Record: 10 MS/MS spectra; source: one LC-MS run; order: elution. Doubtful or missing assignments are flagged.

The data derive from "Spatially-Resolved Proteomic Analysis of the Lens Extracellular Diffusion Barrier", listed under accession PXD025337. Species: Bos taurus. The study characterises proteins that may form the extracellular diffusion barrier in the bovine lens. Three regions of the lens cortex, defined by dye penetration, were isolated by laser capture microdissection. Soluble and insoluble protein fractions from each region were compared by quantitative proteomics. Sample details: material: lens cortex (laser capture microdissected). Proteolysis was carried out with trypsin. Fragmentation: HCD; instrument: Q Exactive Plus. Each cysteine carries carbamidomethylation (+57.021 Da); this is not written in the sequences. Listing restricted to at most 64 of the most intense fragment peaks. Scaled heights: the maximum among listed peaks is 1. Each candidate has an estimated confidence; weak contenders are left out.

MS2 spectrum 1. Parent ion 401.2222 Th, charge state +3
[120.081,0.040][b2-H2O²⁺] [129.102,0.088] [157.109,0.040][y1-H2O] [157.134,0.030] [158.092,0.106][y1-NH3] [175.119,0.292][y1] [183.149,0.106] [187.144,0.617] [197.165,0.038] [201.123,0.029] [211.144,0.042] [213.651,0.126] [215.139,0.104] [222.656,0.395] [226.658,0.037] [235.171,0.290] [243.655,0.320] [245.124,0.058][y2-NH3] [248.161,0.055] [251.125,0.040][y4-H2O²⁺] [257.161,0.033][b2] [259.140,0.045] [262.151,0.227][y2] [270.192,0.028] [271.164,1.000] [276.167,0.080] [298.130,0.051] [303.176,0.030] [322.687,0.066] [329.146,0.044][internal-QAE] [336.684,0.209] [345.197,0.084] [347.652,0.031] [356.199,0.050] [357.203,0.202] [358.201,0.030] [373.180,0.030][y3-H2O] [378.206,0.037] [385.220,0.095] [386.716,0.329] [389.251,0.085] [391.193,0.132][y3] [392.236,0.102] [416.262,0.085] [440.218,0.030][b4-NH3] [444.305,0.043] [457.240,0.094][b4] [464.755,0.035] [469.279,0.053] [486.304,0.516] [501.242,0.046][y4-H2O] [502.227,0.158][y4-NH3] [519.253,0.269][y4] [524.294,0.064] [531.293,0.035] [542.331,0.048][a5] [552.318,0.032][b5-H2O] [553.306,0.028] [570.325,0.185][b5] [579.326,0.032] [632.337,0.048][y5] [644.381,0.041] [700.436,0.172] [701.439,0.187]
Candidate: KQAEILQESR
Probability correct: 98%
Other contenders: none found
Intensity explained: 24%; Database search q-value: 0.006; Taxon: Bos taurus; Stretches of unproven order: K1-Q2, A3-E4

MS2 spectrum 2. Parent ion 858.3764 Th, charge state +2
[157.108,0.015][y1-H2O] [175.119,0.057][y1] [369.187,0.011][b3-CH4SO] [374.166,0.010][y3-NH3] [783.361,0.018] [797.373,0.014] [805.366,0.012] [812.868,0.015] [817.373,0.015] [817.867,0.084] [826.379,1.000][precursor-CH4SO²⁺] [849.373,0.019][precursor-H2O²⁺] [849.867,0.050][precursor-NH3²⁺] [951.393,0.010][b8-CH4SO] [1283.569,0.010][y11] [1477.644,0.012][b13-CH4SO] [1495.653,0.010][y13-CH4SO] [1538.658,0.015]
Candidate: RM(ox)EFTSSCPNVSER
Probability correct: 60%
Other contenders: none found

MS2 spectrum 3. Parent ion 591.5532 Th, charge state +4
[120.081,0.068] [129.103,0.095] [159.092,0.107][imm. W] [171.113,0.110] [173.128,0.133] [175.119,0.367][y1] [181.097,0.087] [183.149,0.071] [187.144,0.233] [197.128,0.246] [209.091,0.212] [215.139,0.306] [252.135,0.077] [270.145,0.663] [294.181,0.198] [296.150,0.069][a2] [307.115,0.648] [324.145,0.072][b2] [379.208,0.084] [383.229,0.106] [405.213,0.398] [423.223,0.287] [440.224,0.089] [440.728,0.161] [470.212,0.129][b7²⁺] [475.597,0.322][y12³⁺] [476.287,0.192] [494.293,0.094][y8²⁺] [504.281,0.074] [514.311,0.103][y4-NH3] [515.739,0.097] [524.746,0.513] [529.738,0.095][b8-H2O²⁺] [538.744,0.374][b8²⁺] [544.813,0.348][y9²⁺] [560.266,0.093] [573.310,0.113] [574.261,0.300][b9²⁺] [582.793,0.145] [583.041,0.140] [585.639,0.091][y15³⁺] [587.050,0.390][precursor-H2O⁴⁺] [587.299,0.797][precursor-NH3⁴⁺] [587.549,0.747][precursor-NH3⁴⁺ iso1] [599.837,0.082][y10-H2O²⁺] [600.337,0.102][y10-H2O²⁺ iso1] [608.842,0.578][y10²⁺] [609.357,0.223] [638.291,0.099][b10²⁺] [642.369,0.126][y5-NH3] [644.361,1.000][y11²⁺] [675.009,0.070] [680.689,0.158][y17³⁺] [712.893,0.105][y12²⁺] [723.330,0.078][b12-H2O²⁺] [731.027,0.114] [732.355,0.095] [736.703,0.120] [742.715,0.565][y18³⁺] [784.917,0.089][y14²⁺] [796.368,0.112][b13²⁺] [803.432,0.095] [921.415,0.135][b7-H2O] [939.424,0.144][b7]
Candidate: HWREWGSHAQTSQIQSIRR
Probability correct: 99%
Other contenders: none found
Intensity explained: 55%; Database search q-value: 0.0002; Taxon: Bos taurus; Stretches of unproven order: R3-E4, G6-S7, S12-Q13, I14-R18

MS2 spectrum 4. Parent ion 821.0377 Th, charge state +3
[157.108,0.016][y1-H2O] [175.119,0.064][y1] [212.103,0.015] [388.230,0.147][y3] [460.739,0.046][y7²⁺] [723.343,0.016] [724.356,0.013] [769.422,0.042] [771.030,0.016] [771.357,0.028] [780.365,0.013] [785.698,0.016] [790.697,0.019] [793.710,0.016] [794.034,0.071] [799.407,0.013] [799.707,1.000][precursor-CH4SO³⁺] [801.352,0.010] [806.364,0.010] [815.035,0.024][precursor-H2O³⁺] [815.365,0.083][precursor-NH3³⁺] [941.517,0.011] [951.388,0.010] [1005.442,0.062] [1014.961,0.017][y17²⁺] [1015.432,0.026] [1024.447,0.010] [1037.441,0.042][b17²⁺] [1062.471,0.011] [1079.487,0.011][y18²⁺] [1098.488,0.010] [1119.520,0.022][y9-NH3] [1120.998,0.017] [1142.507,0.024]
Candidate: RM(ox)EFTSSCPNVSERNFDNVR
Probability correct: 90%
Other contenders: none found
Intensity explained: 75%; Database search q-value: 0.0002; Taxon: Bos taurus; Stretches of unproven order: R1-M2, F4-E13, R14-D17, N18-V19

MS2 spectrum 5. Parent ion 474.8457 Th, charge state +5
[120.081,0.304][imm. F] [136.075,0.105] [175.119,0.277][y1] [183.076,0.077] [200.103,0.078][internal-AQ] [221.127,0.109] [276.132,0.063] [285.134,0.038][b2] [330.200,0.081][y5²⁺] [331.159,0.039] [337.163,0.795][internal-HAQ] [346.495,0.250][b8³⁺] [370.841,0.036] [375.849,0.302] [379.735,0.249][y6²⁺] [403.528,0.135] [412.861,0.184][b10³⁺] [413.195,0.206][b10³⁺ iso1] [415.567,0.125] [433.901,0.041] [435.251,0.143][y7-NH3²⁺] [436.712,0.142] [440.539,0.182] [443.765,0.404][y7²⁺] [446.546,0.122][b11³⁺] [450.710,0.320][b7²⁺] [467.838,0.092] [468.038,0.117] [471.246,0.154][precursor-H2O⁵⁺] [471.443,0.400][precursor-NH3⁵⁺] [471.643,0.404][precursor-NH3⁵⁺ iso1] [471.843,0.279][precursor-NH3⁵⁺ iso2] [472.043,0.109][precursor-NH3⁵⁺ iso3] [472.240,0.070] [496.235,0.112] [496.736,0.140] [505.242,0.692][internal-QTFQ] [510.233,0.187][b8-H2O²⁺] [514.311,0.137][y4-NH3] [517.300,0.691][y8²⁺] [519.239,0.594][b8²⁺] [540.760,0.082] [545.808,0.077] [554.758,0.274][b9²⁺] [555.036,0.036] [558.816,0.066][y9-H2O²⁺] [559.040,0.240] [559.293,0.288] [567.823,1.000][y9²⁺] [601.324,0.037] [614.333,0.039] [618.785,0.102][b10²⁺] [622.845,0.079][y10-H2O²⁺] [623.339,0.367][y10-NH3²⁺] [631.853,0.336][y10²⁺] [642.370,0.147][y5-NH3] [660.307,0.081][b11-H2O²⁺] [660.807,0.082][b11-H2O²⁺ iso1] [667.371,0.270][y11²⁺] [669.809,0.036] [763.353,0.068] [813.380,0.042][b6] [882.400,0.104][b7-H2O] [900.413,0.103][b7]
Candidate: HFREWGSHAQTFQVQSIRR
Probability correct: 99%
Other contenders: none found
Intensity explained: 78%; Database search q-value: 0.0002; Taxon: Bos taurus; Stretches of unproven order: H1-F2, R3-G6, Q15-R18

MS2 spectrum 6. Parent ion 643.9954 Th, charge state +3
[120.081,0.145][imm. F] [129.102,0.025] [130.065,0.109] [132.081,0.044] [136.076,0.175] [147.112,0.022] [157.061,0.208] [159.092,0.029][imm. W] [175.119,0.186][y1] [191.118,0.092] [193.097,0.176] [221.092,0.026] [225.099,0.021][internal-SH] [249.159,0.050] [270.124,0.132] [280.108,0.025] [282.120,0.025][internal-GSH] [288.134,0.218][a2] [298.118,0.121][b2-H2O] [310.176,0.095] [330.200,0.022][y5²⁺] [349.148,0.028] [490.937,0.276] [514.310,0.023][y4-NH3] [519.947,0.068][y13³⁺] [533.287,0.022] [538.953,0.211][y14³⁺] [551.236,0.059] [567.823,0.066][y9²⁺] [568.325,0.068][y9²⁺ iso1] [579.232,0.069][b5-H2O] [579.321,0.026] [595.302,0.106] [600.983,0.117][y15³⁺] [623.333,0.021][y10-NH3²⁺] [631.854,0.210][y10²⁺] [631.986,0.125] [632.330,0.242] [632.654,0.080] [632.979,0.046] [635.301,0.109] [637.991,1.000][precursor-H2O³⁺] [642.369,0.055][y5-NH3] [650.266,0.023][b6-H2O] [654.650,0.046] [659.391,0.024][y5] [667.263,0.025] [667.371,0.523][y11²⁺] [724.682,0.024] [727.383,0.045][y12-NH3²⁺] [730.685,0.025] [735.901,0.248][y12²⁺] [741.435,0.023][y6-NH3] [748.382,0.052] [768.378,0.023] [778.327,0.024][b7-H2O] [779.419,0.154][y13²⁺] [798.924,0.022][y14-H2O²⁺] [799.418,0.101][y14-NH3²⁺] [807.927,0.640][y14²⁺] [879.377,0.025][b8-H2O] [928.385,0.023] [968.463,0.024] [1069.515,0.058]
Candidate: EWGSHAQTFQVQSIRR
Probability correct: 99%
Other contenders: none found
Intensity explained: 64%; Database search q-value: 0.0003; Taxon: Bos taurus; Stretches of unproven order: T8-V11, Q12-R15

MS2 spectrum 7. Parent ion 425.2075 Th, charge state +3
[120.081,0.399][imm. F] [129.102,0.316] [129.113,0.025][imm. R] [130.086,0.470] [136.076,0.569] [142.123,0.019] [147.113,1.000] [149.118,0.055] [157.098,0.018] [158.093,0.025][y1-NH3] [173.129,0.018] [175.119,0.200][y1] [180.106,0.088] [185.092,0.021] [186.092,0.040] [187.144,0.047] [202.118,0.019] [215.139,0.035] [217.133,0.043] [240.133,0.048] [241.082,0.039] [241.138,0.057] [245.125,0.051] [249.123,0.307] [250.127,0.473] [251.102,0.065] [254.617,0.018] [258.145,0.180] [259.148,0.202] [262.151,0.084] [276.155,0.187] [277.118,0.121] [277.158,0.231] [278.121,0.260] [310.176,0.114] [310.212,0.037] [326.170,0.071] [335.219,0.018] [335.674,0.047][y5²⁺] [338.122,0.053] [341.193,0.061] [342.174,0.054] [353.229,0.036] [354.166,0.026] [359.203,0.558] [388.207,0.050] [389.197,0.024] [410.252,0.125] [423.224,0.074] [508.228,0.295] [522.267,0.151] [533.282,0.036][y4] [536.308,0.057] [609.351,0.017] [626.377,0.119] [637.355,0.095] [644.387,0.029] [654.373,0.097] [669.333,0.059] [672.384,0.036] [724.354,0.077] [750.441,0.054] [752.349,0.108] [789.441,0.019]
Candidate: GNDVAFHFNPR
Probability correct: 25%
Other contenders: KYEEERYEK - 5%
Another sequence also explains some of the peaks.

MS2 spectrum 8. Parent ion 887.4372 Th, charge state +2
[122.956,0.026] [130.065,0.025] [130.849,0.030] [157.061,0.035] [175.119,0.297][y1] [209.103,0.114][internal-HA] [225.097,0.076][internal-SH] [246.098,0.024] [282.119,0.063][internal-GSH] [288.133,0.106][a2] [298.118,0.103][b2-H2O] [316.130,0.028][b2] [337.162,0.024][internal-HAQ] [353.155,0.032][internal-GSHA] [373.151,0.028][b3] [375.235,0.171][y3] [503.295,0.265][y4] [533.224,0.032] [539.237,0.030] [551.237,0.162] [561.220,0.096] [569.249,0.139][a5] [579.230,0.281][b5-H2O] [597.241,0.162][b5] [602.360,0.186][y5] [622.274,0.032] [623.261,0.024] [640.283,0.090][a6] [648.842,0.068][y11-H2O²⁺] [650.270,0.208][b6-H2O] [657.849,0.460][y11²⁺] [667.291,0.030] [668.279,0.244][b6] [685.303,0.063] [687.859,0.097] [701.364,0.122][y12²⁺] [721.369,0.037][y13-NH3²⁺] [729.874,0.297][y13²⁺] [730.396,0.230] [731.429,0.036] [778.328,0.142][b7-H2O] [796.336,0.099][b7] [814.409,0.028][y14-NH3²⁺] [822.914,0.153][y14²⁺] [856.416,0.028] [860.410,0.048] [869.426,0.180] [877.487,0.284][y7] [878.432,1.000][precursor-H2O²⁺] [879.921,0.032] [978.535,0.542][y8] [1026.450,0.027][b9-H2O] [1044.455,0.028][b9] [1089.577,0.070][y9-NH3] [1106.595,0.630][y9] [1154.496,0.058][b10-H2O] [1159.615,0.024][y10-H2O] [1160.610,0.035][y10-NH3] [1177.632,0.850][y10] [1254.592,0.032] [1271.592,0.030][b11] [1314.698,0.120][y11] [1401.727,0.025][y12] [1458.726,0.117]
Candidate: EWGSHAQTFQVQSIR
Probability correct: 99%
Other contenders: none found
Intensity explained: 85%; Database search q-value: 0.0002; Taxon: Bos taurus; Stretches of unproven order: S13-I14

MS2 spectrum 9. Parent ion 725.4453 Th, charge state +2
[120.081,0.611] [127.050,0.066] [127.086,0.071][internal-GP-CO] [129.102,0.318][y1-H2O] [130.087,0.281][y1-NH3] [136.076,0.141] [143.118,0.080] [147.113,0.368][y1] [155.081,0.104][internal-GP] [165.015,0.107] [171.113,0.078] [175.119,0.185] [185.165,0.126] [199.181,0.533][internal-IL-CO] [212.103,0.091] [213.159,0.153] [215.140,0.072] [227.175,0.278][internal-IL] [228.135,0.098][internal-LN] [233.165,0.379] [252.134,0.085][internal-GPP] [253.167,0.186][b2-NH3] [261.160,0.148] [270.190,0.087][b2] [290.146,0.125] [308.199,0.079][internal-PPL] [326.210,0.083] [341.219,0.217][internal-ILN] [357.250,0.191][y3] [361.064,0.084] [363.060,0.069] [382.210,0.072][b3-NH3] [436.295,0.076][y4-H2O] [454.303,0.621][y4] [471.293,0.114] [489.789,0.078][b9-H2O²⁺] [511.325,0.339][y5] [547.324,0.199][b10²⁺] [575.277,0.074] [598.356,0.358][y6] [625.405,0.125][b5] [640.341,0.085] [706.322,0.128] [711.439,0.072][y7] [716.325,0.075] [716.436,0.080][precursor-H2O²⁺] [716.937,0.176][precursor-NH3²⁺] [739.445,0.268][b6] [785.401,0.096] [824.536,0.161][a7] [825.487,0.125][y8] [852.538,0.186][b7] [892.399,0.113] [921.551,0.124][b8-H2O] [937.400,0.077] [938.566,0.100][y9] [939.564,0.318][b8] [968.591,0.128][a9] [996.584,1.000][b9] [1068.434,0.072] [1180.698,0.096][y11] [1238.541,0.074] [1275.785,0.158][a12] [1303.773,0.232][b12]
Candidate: LREILNISGPPLK
Probability correct: 99%
Other contenders: none found
Intensity explained: 70%; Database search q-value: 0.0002; Taxon: Bos taurus; Stretches of unproven order: L1-R2, E3-I4, P11-L12

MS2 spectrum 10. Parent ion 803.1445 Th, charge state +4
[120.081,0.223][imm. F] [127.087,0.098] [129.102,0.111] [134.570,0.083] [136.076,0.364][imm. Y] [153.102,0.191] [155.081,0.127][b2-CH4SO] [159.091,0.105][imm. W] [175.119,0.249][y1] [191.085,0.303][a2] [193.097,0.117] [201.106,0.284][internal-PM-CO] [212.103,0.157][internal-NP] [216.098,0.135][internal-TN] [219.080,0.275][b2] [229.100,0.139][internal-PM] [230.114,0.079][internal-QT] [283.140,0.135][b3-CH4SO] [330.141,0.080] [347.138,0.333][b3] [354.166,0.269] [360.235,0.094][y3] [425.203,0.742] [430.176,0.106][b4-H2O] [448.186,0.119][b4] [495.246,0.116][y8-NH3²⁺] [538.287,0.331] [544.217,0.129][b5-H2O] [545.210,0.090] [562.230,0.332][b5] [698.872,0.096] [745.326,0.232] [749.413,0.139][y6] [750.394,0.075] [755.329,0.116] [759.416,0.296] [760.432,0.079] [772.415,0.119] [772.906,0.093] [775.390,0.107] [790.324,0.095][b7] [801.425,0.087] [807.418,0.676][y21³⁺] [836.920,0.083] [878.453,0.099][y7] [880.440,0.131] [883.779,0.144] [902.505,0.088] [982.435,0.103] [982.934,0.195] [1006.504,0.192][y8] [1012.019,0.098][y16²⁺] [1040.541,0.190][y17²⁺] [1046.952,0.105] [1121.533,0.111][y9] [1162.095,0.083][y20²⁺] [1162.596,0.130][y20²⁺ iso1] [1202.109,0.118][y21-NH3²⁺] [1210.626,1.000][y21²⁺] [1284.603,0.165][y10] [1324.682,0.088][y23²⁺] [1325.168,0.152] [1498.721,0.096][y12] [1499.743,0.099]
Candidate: M(ox)AQTNPMPGSVGPWKITIYDQENFQGKR
Probability correct: 99%
Other contenders: none found
Intensity explained: 61%; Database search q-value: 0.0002; Taxon: Bos taurus; Stretches of unproven order: M1-A2, P6-M7, G9-V11, P13-I16, T17-I18, N23-Q25, G26-K27